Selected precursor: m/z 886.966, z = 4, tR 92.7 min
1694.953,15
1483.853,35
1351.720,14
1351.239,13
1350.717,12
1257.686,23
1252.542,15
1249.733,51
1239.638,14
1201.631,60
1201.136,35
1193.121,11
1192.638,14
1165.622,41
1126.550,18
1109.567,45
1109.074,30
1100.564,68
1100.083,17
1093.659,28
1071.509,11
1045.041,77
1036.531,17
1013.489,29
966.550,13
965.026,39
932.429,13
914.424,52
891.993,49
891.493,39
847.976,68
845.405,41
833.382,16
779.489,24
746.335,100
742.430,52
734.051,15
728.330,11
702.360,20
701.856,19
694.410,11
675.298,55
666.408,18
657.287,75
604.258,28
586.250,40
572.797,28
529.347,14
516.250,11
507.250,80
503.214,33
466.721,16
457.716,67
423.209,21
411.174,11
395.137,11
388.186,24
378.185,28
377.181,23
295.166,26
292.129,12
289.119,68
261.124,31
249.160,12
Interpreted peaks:
y4: 529.347
y5 +H: 666.408
y6 +L: 779.489
y9 +QSV: 1093.659
y11 +GV: 1249.733
y13 +PH: 1483.853
y13 2+: 742.430
y15 +PN: 1694.953
y15 2+: 847.976
y16 2+ +S: 891.493
y17 2+ +F: 965.026
y18 2+ +C(+57.02): 1045.041
y19 2+ +Q: 1109.074
y20 2+ +L: 1165.622
y21 2+ +A: 1201.136
y22 2+ +L: 1257.686
y24 2+ +SV: 1350.717
b2 +(+26.02)-FD: 289.119
b3 +V: 388.186
b4 +D: 503.214
b5 +T: 604.258
b6 +A: 675.298
b7 +A: 746.335
b8 +V: 845.405
b9 +S: 932.429
y18-NH3 2+: 1036.531
y19-NH3 2+: 1100.564
b5-H2O: 586.250
b6-H2O: 657.287
b7-H2O: 728.330
b9-H2O: 914.424
b10-H2O: 1013.489
a2: 261.124
internal C(+57.02)FS: 395.137
y16 2+ iso1: 891.993
y19 2+ iso1: 1109.567
y21 2+ iso1: 1201.631
Call: (+26.02)-FDVDTAAVSVLALQC(+57.02)FSPNPHGVQSVLHQILR, fairly confident
Calculated mass: 3543.8297 Da | Matched intensity: 72% | Bond coverage: 22 of 31 | Protein: Transcobalamin 1 (TCN1, A0A0B4UD87) | Position in protein: 181-212 | Neutral mass: 3543.835 Da | Residues the ladder does not order: F1-D2, P18-N19, P20-H21, G22-V23, Q24-V26, Q29-R32

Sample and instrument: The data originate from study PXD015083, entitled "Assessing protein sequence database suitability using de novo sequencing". The study evaluates automated de novo peptide sequencing as a way to judge whether tandem mass spectra contain peptide spectra and whether a protein sequence database suits a sample from unsequenced species or mixed communities. Various samples were analysed, including human cells, nematodes, insects, cave bear bone, fish hydrogel and glacial silt; this run is the ampullae of Lorenzini hydrogel from a little skate. For digestion, trypsin was used. The method of fragmentation was HCD.